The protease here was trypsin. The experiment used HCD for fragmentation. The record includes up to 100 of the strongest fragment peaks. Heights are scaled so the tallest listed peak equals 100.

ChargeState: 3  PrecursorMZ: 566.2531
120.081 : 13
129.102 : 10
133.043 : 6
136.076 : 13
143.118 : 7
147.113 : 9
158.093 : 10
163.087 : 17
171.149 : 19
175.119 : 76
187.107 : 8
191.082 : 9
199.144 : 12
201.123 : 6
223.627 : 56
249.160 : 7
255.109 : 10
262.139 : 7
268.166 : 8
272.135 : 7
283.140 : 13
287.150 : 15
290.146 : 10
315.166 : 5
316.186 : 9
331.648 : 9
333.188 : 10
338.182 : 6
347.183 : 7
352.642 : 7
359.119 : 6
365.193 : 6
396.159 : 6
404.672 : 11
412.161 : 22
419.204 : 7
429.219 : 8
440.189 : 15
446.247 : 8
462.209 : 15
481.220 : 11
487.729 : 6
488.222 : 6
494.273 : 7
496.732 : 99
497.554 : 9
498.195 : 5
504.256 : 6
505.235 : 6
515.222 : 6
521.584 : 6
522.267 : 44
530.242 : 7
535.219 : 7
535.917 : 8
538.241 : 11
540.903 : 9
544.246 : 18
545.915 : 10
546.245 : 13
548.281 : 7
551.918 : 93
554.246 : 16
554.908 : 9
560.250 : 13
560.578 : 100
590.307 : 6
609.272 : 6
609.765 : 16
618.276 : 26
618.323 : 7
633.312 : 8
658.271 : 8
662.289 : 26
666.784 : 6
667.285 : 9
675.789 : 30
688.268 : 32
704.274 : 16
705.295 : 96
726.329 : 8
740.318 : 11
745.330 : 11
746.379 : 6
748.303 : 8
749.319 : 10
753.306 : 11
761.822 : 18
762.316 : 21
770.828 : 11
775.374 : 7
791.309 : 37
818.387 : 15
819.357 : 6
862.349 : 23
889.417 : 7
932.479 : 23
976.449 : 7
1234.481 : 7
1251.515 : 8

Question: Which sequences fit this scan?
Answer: [Carbamyl]-FRDQDLASC[Carbamidomethyl]DRDR
Confidence: 0.99

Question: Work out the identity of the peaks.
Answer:
120.081 → imm. F
133.043 → imm. C(cam)
158.093 → y1-17
163.087 → a1
175.119 → y1
191.082 → b1
223.627 → y3^2
272.135 → y2-18
290.146 → y2
347.183 → b2
352.642 → y5-17^2
359.119 → int DQD
396.159 → y6-17^2
404.672 → y6^2
429.219 → y3-17
440.189 → y7^2
446.247 → y3
462.209 → b3
487.729 → y8-18^2
488.222 → y8-17^2
496.732 → y8^2
515.222 → int RDQD
544.246 → y4-17
554.246 → y9^2
560.250 → precursor-18^3
560.578 → precursor-17^3
609.272 → y10-18^2
609.765 → y10-17^2
618.276 → y10^2
666.784 → y11-18^2
667.285 → y11-18^2 M+1
675.789 → y11^2
688.268 → b5-17
704.274 → y5-17
705.295 → b5
745.330 → y12-17^2
753.306 → b12-17^2
761.822 → b12^2
791.309 → y6-17
818.387 → b6
862.349 → y7-17
889.417 → b7
976.449 → b8
1234.481 → b10-17
1251.515 → b10

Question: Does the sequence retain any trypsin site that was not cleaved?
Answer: Missed cleavages: 2; C-terminal to R2 and R11.

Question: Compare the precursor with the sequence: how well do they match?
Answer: With a calculated m/z of 566.2534, the error comes to -0.5 ppm.

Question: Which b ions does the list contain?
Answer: b1, b2, b3, b5, b6, b7, b8, b10 and b12.